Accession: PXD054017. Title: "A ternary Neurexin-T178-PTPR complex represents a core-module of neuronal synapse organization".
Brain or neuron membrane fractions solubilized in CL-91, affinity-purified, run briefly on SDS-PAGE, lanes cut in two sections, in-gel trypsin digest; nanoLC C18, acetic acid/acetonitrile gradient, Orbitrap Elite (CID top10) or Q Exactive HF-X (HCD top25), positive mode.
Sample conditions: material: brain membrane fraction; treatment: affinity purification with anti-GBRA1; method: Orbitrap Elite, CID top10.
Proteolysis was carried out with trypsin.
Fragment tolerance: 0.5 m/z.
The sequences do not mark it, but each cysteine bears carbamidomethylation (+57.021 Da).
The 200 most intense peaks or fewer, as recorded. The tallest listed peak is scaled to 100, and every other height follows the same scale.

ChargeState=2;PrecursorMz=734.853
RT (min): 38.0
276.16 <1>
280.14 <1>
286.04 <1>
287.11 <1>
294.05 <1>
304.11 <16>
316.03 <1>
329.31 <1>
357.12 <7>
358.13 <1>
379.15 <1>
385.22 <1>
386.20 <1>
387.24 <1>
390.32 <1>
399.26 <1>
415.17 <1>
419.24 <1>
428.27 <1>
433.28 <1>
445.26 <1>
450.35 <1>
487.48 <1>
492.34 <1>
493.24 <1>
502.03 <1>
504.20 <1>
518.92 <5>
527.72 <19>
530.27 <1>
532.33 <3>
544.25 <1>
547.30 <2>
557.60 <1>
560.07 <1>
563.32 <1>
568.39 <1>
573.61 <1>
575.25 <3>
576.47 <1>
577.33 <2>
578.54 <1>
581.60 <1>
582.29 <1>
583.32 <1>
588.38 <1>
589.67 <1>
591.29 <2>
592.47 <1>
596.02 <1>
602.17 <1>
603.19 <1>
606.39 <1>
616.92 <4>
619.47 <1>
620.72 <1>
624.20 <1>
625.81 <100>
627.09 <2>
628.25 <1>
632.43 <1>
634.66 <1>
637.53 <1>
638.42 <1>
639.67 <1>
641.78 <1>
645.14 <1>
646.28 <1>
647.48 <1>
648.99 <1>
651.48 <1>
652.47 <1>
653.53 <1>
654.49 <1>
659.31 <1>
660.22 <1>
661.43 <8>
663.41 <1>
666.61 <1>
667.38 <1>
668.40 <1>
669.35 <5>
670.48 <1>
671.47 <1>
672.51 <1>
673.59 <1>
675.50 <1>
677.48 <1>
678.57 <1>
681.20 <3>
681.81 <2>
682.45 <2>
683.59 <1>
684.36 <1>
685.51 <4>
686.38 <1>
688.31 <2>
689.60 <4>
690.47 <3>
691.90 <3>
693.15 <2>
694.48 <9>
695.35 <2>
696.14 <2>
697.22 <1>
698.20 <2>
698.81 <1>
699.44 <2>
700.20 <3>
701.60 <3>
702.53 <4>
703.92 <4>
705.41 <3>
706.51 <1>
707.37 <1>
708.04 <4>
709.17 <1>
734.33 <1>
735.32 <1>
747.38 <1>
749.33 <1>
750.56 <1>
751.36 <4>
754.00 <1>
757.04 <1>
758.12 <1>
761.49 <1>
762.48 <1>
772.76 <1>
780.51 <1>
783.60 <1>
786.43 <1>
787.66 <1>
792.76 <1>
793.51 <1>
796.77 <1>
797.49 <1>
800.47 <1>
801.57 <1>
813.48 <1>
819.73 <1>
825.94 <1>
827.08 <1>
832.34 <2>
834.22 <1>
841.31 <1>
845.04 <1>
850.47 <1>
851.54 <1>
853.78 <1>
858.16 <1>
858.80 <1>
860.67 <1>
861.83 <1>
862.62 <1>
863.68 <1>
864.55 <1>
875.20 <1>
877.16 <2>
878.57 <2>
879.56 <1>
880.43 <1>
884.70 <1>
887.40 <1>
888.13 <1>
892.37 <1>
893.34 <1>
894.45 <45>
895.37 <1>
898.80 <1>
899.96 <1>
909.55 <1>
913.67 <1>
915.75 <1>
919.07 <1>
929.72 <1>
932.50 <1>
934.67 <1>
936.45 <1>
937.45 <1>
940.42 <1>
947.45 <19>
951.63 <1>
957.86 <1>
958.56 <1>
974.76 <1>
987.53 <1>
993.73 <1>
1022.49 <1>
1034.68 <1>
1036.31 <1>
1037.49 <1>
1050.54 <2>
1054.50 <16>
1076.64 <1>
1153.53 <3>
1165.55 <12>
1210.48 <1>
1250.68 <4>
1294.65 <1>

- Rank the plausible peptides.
  FAPVCPQHLDER, 0.99

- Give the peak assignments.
  y10++: 625.81
y7: 894.45
y8++: 527.72
y2: 304.11
y8: 1054.50
b10: 1165.55
y11++: 661.43
y5: 669.35
y10: 1250.68
y4: 532.33
b5: 575.25
y9: 1153.53
b9: 1050.54
y9++: 577.33
y5 13C: 670.48
y7 13C: 895.37

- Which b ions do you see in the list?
  b5, b9 and b10.

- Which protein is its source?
  Neuroligin 4-like (Nlgn4l, B0F2B4, Mus musculus), residues 89 to 100 (other genes whose proteins hold it: 1).

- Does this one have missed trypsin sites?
  Count: 0.